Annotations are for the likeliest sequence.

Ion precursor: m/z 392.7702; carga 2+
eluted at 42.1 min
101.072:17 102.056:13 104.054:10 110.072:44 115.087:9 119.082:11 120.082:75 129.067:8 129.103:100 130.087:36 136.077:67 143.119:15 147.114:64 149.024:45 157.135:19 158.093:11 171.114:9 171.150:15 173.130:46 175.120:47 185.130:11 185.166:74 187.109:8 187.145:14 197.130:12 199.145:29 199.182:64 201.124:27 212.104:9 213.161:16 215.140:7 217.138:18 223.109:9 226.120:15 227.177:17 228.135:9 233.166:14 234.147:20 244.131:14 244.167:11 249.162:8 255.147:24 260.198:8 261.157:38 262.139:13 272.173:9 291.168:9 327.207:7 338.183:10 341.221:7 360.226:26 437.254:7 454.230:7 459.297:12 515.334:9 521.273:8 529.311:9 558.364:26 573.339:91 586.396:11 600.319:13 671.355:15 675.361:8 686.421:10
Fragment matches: 147.114 is y(1)+ | 261.157 is y(2)+ | 360.226 is y(3)+ | 459.297 is y(4)+ | 558.364 is y(5)+ | 227.177 is b(2)+ | 129.103 is y(1)-H2O+ | 130.087 is y(1)-NH3+ | 244.131 is y(2)-NH3+ | 199.182 is a(2)+
Proposed peptide: IIVVVNK (confidence 98%)
Modified residues: none
Formula: C37H69N9O9
Theoretical neutral mass: 783.5218 Da
Matched intensity: 28%
Bonds covered: 5 of 6
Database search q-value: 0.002
Order not fixed by the main ion series: none

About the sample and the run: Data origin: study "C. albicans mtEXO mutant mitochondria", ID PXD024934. Material from Candida albicans was analysed. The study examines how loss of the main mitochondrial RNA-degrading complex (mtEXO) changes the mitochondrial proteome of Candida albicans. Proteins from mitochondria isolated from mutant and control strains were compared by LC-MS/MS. Sample details: material: isolated mitochondria; extract: FASP trypsin digest. Digestion protease: trypsin. MS instrument: LTQ Orbitrap Elite | fragmentation: HCD.